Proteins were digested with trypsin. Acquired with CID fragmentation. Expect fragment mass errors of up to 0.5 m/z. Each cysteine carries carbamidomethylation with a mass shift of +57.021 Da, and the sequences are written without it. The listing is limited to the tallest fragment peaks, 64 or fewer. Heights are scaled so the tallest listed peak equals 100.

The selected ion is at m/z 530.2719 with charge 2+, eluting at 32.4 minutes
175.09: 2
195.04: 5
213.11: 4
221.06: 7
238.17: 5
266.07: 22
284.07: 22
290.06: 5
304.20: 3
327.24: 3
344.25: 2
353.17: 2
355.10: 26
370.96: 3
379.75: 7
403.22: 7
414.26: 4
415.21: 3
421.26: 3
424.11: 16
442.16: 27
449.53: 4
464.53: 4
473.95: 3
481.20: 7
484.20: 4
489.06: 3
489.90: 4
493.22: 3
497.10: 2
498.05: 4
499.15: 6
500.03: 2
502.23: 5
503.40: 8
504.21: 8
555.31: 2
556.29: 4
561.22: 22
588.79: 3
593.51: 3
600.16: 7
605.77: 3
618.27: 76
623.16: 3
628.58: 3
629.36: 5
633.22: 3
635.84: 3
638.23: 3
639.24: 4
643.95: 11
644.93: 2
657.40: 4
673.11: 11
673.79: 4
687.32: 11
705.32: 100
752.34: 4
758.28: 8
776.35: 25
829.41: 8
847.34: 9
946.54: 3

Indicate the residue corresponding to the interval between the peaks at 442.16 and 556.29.
The peaks are 114.13 apart, matching asparagine (N) with residue mass 114.04.

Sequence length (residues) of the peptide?
The peptide has 9 residues.

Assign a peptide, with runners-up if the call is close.
QILSNDVDR [highly likely, 90%]

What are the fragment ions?
y6 = 705.32, y5 = 618.27, b4 = 442.16, b3 = 355.10, b4-H2O = 424.11, y6-H2O = 687.32, y5-H2O = 600.16, y2 = 290.06, b7-H2O = 752.34, b5 = 556.29, a4 = 414.26, a3 = 327.24, y1 = 175.09, y6++ = 353.17

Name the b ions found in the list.
b3, b4 and b5.

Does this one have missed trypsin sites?
None were missed.